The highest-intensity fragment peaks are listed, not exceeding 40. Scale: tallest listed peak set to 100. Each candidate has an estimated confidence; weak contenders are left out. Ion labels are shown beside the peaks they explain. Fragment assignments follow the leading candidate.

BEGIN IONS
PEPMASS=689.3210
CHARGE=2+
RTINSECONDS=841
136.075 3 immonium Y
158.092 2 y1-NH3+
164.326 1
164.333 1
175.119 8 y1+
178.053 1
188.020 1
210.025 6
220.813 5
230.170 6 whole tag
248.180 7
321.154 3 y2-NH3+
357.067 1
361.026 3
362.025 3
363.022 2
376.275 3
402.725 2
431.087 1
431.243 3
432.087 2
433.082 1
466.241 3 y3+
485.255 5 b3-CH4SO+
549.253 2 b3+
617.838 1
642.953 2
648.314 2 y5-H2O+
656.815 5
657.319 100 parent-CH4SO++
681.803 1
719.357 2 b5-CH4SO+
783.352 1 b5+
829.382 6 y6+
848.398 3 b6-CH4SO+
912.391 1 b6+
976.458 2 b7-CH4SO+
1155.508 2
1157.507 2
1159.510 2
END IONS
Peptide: [TMT6plex]-GM[Oxidation]DYAEQYR
Confidence: possible
Other contenders: none close

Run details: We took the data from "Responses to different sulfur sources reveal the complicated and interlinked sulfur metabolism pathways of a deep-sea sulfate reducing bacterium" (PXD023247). The sample material stems from Oceanidesulfovibrio marinus. Recorded for this sample: run type: fraction series; strain: CS1; material: cells. The protease used was trypsin. Instrument: Q Exactive Plus; fragmentation: HCD.